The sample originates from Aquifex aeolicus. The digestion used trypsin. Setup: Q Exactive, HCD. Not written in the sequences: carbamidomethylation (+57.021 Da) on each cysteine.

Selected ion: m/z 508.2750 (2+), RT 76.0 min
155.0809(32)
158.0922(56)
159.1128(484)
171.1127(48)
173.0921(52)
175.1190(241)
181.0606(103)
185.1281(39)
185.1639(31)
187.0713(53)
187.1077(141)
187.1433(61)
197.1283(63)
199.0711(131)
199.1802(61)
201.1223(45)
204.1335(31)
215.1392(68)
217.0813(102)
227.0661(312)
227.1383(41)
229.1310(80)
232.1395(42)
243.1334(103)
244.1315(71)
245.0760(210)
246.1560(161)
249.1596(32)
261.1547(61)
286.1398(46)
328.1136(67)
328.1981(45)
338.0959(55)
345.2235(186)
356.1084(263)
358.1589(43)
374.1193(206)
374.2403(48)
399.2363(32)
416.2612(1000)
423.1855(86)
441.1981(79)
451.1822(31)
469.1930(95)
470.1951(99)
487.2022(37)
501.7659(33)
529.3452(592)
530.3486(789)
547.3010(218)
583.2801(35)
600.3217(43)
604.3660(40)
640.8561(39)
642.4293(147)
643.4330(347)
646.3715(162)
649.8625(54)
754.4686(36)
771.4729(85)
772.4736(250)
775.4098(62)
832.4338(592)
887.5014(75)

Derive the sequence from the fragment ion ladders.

The neutral mass is 1014.535 Da for the 2+ precursor at m/z 508.2750.

Starting from water plus a proton (19.018), the y series reads from the C-terminus:
y1 175.1190: +156.1012 = R
y2 246.1560: +71.0370 = A
y3 345.2235: +99.0675 = V
y4 416.2612: +71.0377 = A
y5 529.3452: +113.0840 = L/I
y6 642.4293: +113.0841 = L/I
y7 771.4729: +129.0436 = E
Final y -> MH+: 244.07 = a mass that would fit D + E, or M(+15.99) + P

The b series goes from the N-terminus, and its starting value is a proton (1.007):
b2 245.0760: +244.0687 = a mass that would fit D + E, or M(+15.99) + P
b3 374.1193: +129.0433 = E
b4 487.2022: +113.0829 = L/I

Together the steps give [244.0687]ELLAVAR, with each open stretch written as its mass. L stands for leucine or isoleucine, which have the same mass.

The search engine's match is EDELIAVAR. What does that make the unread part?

The gap of 244.0687 is ED, calculated 244.070.
Whole peptide: calculated 1014.535 Da, measured 1014.535.

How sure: almost certain
Peak assignments: 175.1190 (y1), 246.1560 (y2), 345.2235 (y3), 416.2612 (y4), 529.3452 (y5), 642.4293 (y6), 771.4729 (y7), 245.0760 (b2), 374.1193 (b3), 487.2022 (b4), 158.0922 (y1-NH3), 229.1310 (y2-NH3), 328.1981 (y3-NH3), 399.2363 (y4-NH3), 227.0661 (b2-H2O), 356.1084 (b3-H2O), 469.1930 (b4-H2O), 217.0813 (a2), 171.1127 (internal AV), 185.1281 (internal IA), 215.1392 (internal EL-CO), 243.1334 (internal EL), 358.1589 (internal DEL)